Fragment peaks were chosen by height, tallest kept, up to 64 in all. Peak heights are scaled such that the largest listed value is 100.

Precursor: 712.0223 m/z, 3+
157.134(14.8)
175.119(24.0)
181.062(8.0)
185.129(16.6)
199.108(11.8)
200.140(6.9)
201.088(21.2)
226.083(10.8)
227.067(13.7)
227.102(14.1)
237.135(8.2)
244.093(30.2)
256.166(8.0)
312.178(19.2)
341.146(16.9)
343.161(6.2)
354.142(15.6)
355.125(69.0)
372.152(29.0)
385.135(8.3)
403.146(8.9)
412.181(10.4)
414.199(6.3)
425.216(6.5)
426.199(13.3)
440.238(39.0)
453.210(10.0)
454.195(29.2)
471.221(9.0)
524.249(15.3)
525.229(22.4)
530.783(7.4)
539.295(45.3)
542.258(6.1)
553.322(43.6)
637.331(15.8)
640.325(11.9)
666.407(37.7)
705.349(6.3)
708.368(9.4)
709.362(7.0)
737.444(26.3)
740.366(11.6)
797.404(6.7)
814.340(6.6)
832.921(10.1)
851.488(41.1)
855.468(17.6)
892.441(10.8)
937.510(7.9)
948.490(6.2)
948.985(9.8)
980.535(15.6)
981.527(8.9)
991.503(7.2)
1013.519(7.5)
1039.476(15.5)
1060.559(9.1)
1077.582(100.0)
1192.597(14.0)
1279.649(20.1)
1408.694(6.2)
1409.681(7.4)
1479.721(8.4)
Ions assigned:
1077.58 y(9)
355.13 b(3)-NH3
539.30 y(9)^2+
553.32 y(4)
851.49 y(7)
440.24 y(3)
666.41 y(5)
244.09 b(2)
454.20 b(4)-NH3
372.15 b(3)
737.44 y(6)
175.12 y(1)
525.23 b(5)-NH3
201.09 AE internal
1279.65 y(11)
312.18 y(2)
341.15 PEN internal
185.13 AL internal
637.33 b(6)-H2O
980.54 y(8)
354.14 b(3)-H2O
1039.48 b(10)-H2O
524.25 b(5)-H2O
157.13 AL-CO internal
227.10 PE internal
227.07 b(2)-NH3
640.33 y(11)^2+
199.11 PE-CO internal
740.37 y(13)^2+
226.08 b(2)-H2O
412.18 PENA internal
453.21 b(4)-H2O
708.37 b(7)-H2O
1060.56 y(9)-NH3
471.22 b(4)
403.15 AESD internal
1479.72 y(13)
256.17 ALA internal
530.78 y(9)-NH3^2+
414.20 DQVA internal
343.16 DQV internal
1408.69 y(12)
542.26 b(5)
Candidates:
- QDQVALAESDPENALIQHR (firm)
Mods: none
Elemental formula: C89H144N28O33
Intensity explained: 83%
Bond coverage: 16 of 18
Taxon: Gibberella zeae

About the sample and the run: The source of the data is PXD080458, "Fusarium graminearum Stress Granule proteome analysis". This one is from Fusarium graminearum. Sample details: extract: stress granule-enriched fraction. Digestion enzyme: trypsin. Instrument | Q Exactive.